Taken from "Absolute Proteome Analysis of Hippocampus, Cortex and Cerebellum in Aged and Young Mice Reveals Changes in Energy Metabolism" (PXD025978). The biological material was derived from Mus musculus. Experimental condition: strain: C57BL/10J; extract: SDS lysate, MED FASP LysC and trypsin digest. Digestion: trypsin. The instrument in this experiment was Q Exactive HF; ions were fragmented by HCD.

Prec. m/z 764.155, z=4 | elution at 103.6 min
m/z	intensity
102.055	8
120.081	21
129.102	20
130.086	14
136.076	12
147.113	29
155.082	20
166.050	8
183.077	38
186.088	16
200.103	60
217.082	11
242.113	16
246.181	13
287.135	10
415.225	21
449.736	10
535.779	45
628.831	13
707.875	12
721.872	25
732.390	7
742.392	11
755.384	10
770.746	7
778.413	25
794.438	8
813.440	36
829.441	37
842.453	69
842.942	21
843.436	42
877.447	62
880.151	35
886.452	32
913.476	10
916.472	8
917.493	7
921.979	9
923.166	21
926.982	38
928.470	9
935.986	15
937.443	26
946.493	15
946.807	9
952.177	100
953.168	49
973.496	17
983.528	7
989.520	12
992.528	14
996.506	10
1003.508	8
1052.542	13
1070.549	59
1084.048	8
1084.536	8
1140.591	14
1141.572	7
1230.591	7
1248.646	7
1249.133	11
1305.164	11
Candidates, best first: {"SFGFTLRGHGPVWIESVLPGSPAENASLK": "very high"}
Molecular formula: C140H213N37O40
Theoretical neutral mass: 3052.5771 Da
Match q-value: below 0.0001
Protein's organism: Mus musculus
Neutral mass: 3052.591 Da
Fragment assignments:
b16-H2O^2+	877.45
y11	1070.55
y11^2+	535.78
b17-H2O^2+	926.98
y8	829.44
b16^2+	886.45
y1	147.11
b13^2+	721.87
b14^2+	778.41
b15^2+	842.94
F immonium	120.08
y8^2+	415.23
int. GP	155.08
y1-H2O	129.10
y10	973.50
int. PGS	242.11
int. NA	186.09
b17^2+	935.99
y1-NH3	130.09
b18^2+	992.53
b12^2+	628.83
y11-H2O	1052.54
y28^3+	989.52
int. ES	217.08
b21^3+	742.39
y9-H2O^2+	449.74
b9	1003.51
y9	916.47
E immonium	102.06
y7	732.39
b18-H2O^2+	983.53